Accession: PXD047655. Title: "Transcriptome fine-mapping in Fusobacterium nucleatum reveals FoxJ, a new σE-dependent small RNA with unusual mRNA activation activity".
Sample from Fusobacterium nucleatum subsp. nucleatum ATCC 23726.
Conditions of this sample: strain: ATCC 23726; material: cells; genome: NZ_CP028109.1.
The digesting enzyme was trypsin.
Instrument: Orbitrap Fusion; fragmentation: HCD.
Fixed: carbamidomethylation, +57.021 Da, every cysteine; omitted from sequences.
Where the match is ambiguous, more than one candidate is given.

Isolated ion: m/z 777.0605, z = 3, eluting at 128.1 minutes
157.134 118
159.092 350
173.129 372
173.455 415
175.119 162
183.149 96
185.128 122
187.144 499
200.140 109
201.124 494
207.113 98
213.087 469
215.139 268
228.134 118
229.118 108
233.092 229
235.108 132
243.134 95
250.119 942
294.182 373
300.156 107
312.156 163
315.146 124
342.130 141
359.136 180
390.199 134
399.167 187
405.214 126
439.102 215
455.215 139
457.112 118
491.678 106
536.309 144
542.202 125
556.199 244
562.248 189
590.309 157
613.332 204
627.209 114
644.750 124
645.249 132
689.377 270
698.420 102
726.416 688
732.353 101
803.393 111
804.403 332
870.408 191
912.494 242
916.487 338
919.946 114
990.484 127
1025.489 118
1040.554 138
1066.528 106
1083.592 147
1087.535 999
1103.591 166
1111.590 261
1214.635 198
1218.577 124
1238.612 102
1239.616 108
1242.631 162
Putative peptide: RVDEILWQAMPWDVMGGVAR - 0.99
Chemical formula: C104H161N29O28S2
Share of listed intensity explained: 36%
Cleavages seen: 11 of 19
From protein: Urocanate hydratase (hutU, D5RDU2)
Protein positions: 611-630
Protein's organism: Fusobacterium nucleatum
Stretches of unproven order: R1-I5, M15-A19
Explained peaks:
157.134 118 unknown
159.092 350 W immonium
173.129 372 unknown
173.455 415 unknown
175.119 162 y(1)+
183.149 96 unknown
185.128 122 unknown
187.144 499 unknown
200.140 109 unknown
201.124 494 unknown
207.113 98 unknown
213.087 469 unknown
215.139 268 unknown
228.134 118 internal GVA
229.118 108 unknown
233.092 229 unknown
235.108 132 unknown
243.134 95 unknown
250.119 942 unknown
294.182 373 unknown
300.156 107 unknown
312.156 163 unknown
315.146 124 unknown
342.130 141 unknown
359.136 180 unknown
390.199 134 unknown
399.167 187 internal PWD
405.214 126 unknown
439.102 215 unknown
455.215 139 unknown
457.112 118 unknown
491.678 106 unknown
536.309 144 unknown
542.202 125 unknown
556.199 244 unknown
562.248 189 unknown
590.309 157 y(6)+
613.332 204 b(5)+
627.209 114 unknown
644.750 124 unknown
645.249 132 unknown
689.377 270 y(7)+
698.420 102 a(6)+
726.416 688 b(6)+
732.353 101 unknown
803.393 111 unknown
804.403 332 y(8)+
870.408 191 unknown
912.494 242 b(7)+
916.487 338 unknown
919.946 114 unknown
990.484 127 y(9)+
1025.489 118 unknown
1040.554 138 b(8)+
1066.528 106 unknown
1083.592 147 a(9)+
1087.535 999 y(10)+
1103.591 166 unknown
1111.590 261 b(9)+
1214.635 198 a(10)+
1218.577 124 y(11)+
1238.612 102 unknown
1239.616 108 unknown
1242.631 162 b(10)+